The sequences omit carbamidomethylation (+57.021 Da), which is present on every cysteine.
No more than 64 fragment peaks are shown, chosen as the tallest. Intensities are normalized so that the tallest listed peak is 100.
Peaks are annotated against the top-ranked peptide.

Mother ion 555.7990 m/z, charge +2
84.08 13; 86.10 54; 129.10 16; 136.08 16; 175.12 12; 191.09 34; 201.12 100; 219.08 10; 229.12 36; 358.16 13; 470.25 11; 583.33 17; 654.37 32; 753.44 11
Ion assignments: 175.12 is y1 +R | 470.25 is y4 +ASH | 583.33 is y5 +L | 654.37 is y6 +A | 753.44 is y7 +V | 229.12 is b2 +DI | 358.16 is b3 +E | 201.12 is a2 | 86.10 is imm(L/I)
What it could be:
1. DIEVALASHR | 99%
Modified residues: none | Calculated monoisotopic mass: 1109.5829 Da | Error: +0.5 ppm | Matched intensity: 76% | Cleavages seen: 6 of 9 | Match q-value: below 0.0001 | Precursor neutral mass: 1109.583 Da | Order not shown by the fragments: D1-I2, A7-H9

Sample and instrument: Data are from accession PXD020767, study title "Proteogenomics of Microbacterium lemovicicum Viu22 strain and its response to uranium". The biological material was derived from Microbacterium sp. LEw-1055. The sample: strain: Viu22. Proteins were digested with trypsin. Instrument | Q Exactive HF.